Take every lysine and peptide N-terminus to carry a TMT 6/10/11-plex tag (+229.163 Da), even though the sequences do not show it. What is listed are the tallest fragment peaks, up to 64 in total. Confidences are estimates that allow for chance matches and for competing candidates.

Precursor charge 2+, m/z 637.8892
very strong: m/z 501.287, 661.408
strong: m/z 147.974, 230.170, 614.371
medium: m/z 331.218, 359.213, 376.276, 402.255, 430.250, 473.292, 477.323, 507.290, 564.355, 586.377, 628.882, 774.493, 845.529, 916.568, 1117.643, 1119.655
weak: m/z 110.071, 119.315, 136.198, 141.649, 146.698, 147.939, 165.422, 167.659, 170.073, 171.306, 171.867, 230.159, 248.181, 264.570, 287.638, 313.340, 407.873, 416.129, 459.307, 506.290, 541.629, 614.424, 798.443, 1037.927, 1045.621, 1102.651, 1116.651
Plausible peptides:
1. EAALPSTK 99%
Modified residues: only the fixed ones
Formula: C51[13C]8H101N11[15N]2O17
Theoretical neutral mass: 1273.7647 Da
Precursor mass error: -0.7 ppm
Backbone bonds with an ion: 7 of 7
Species: Canis lupus
Residues whose order the peaks leave open: none
Annotation:
cleaved tag	230.17
a1	331.22
b1	359.21
y1	376.28
a2	402.26
b2	430.25
a3	473.29
y2	477.32
b3	501.29
y3	564.36
a4	586.38
b4	614.37
prec-H2O^2+	628.88
y4	661.41
y5	774.49
y6	845.53
y7	916.57

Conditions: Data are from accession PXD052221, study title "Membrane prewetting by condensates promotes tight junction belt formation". Sampled organism(s): Canis lupus familiaris. The sample: strain: MDCK-II. The digest was prepared with trypsin. The instrument in this experiment was Orbitrap Fusion Lumos.